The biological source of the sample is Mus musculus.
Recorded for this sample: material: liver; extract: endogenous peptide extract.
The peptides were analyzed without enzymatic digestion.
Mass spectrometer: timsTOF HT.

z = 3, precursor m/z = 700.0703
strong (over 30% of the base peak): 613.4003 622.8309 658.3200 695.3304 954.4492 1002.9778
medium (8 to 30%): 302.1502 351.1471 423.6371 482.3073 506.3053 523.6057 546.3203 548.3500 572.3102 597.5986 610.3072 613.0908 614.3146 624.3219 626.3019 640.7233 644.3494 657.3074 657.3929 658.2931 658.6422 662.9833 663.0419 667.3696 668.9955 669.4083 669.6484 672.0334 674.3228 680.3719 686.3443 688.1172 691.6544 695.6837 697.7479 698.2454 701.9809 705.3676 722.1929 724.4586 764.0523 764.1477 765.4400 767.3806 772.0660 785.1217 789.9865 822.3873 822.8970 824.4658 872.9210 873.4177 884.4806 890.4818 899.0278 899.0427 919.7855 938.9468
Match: MGLAM(+15.99)KLQNLQLQPGKAKL 90%
Molecular formula: C92H164N26O25S2
Intensity explained: 17%
Protein match: Sterol carrier protein 2 (Scp2, P32020)
Location: 529-547
Protein's organism: Mus musculus
Observed mass: 2097.189 Da
Order not fixed by the main ion series: M1-L3, A4-M5, K6-L7, Q8-N9, L10-Q11, L12-Q13, P14-K16, A17-L19
Ion assignments:
y6: 613.4003
b11^2+: 622.8309
y16^2+: 899.0278
b16^2+: 884.4806
b3: 302.1502
y12^2+: 669.4083
b11-NH3^2+: 614.3146
y14^2+: 789.9865
y10^2+: 548.3500